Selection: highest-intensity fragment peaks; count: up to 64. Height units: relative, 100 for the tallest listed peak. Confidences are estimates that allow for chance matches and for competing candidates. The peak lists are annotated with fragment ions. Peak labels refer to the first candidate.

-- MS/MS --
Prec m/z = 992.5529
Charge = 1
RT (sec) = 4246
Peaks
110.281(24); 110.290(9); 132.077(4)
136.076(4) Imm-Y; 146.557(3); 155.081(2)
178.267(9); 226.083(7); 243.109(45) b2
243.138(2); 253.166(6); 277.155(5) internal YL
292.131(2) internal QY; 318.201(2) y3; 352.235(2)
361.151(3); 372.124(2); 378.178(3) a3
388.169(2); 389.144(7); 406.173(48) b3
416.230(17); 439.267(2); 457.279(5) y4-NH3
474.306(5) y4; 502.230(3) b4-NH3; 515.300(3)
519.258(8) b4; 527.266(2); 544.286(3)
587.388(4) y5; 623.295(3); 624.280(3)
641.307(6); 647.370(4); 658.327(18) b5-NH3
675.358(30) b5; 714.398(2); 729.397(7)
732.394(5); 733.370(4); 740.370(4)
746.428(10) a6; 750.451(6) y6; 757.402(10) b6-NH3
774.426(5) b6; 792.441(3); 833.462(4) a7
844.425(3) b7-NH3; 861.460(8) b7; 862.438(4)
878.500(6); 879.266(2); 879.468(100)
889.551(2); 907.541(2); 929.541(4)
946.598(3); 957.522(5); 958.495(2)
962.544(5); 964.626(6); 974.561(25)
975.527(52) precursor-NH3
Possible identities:
1. NQYLRVSL (very high, 99%)
Precursor mass error: +0.5 ppm | Bonds covered: 6 of 7 | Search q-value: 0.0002 | Taxon: Homo sapiens | Precursor neutral mass: 991.546 Da

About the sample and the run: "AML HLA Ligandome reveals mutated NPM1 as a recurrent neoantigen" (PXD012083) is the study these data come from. The sample material stems from Homo sapiens. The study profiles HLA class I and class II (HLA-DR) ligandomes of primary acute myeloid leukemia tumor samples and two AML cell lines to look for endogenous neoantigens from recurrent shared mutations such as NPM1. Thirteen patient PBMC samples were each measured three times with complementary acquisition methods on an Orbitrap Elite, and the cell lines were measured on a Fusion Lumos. Cell lysis, HLA class I capture with W6/32 or HLA-DR capture with L243 on Protein A Sepharose, acetic acid elution, MWCO filtration, C18 StageTip desalting; nanoLC-MS/MS on in-house C18 columns, Orbitrap Elite (patients) or Fusion Lumos (cell lines). Conditions of this sample: clinical group: acute myeloid leukemia; extract: HLA-bound peptides (immunoprecipitation). A protease was not used on the sample before the peptides were measured. Precursor fragmentation: HCD.